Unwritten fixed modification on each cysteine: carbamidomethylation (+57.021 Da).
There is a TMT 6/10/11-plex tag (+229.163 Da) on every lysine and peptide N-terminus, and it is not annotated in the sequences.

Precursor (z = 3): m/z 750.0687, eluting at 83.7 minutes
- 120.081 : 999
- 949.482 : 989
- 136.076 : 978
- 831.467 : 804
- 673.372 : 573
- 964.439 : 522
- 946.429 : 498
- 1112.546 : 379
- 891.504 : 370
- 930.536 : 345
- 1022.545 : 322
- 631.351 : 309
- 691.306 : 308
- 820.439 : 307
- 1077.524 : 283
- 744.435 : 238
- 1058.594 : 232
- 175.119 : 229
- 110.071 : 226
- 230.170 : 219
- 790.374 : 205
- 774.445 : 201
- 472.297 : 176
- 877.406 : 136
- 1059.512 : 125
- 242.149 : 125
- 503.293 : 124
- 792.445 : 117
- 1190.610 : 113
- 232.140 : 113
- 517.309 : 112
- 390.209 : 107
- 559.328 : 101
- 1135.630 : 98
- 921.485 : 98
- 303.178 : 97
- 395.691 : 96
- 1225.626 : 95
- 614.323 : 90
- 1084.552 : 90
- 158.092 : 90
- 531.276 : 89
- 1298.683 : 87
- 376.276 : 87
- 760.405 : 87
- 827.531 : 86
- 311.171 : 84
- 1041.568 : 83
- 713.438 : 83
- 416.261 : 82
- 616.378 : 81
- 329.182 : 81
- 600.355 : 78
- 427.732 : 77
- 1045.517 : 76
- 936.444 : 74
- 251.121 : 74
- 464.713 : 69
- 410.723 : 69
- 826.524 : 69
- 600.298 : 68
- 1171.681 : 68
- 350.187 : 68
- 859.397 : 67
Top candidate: WDCVSSILQVGGTIIGSAR
Confidence in the match: 99%
Elemental formula: C95[13C]4H163N26[15N]O30S
Calculated monoisotopic mass: 2247.1884 Da
Share of listed intensity explained: 38%
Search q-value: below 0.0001
Protein: ATP-dependent 6-phosphofructokinase, platelet type (Pfkp, Q9WUA3)
Organism: Mus musculus
Marked peaks: 175.119 -> y1, 390.209 -> y4, 503.293 -> y5, 616.378 -> y6, 774.445 -> y8, 831.467 -> y9, 930.536 -> y10, 1058.594 -> y11, 1171.681 -> y12, 531.276 -> b2, 691.306 -> b3, 790.374 -> b4, 877.406 -> b5, 964.439 -> b6, 1077.524 -> b7, 1190.610 -> b8, 158.092 -> y1-NH3, 1041.568 -> y11-NH3, 859.397 -> b5-H2O, 946.429 -> b6-H2O, 1059.512 -> b7-H2O, 936.444 -> a6, 329.182 -> int GGTI, 230.170 -> cleaved tag

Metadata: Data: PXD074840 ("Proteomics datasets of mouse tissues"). Species: Mus musculus. Tissue lysis in RIPA, acetone precipitation, trypsin digestion, TMT11plex labelling, ZIC-HILIC glycopeptide enrichment; Vanquish Neo nanoLC, Orbitrap Exploris 240, DDA stepped HCD. Conditions of this sample: strain: C57BL/6N; sex: male and female mixed in TMT set. The peptides result from digestion with trypsin. Mass spectrometer: Orbitrap Exploris 240. Fragmentation method: HCD.